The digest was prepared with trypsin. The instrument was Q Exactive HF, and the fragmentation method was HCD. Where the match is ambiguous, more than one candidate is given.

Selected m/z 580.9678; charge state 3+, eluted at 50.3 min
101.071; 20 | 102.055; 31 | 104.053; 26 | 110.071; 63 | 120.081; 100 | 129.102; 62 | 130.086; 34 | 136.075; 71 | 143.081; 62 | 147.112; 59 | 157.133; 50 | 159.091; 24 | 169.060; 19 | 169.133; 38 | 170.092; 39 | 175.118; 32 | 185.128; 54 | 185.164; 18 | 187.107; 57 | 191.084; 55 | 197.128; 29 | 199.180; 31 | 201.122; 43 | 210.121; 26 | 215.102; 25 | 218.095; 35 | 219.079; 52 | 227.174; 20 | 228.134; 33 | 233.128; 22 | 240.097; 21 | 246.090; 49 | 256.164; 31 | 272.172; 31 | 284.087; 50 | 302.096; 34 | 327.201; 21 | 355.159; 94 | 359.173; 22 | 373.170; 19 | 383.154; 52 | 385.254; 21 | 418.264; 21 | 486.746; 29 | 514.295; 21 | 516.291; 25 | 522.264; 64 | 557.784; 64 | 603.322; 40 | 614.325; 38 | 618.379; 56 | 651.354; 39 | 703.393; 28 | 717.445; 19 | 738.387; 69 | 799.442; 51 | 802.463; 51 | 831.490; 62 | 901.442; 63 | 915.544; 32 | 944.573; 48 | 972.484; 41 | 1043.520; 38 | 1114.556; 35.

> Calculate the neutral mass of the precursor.
1739.882 Da, which is the difference m/z − 1.00728 multiplied by 3.

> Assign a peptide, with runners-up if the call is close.
- EGDVILAAAYSHELPR, 0.99

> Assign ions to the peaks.
* 102.055 = a1
* 110.071 = immonium H
* 136.075 = immonium Y
* 169.060 = b2-18
* 175.118 = y1
* 256.164 = internal LAA
* 272.172 = y2
* 284.087 = b3-18
* 302.096 = b3
* 327.201 = internal LAAA
* 383.154 = b4-18
* 385.254 = y3
* 486.746 = y8^2+
* 514.295 = y4
* 522.264 = y9^2+
* 557.784 = y10^2+
* 614.325 = y11^2+
* 651.354 = y5
* 738.387 = y6
* 901.442 = y7
* 972.484 = y8
* 1043.520 = y9
* 1114.556 = y10

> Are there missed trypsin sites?
Zero.

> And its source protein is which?
Large ribosomal subunit protein uL18 (LOC116297925, A0A6P8IBE7, Actinia tenebrosa), residues 70 to 85.